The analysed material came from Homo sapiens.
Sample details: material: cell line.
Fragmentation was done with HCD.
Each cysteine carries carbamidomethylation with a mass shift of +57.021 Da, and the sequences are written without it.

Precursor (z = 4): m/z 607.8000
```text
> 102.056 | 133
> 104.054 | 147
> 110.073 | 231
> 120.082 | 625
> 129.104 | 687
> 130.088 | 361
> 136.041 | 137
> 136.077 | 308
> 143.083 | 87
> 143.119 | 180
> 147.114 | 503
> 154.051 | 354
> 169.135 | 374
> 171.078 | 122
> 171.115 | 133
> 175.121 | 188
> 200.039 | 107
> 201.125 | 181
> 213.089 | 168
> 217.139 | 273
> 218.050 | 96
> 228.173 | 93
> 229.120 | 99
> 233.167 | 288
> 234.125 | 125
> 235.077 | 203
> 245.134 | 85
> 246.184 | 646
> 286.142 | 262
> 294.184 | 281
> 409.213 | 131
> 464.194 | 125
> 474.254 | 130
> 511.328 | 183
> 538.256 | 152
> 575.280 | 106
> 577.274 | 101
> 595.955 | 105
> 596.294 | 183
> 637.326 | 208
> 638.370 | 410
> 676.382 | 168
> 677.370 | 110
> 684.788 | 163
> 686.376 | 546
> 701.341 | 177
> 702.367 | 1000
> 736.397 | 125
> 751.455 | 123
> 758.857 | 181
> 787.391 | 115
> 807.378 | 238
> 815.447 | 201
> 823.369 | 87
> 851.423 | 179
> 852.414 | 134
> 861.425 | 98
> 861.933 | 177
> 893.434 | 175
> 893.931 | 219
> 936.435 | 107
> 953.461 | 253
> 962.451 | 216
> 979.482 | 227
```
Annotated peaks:
147.114,y1 +K
246.184,y2 +V
936.435,y8
701.341,y13++
758.857,y14++ +D
807.378,y15++ +P
474.254,b4
702.367,b6 +LD
815.447,b7 +L
129.104,y1-H2O
130.088,y1-NH3
228.173,y2-H2O
229.120,b4-NH3++
638.370,b6-CH4SO
751.455,b7-CH4SO
286.142,GLD internal
464.194,PDGGH internal
104.054,M immonium
110.073,H immonium
136.077,Y immonium
Proposed peptide: RIM[+15.9949]GLDLPDGGHLTHGYMSDVK
Chance of being right: 0.90
PTMs: oxidation on M3 | Monoisotopic mass: 2427.1675 Da | Precursor error: +1.4 ppm | From protein: Serine hydroxymethyltransferase, mitochondrial (SHMT2, P34897) | Position in protein: 160-181 | Observed mass: 2427.171 Da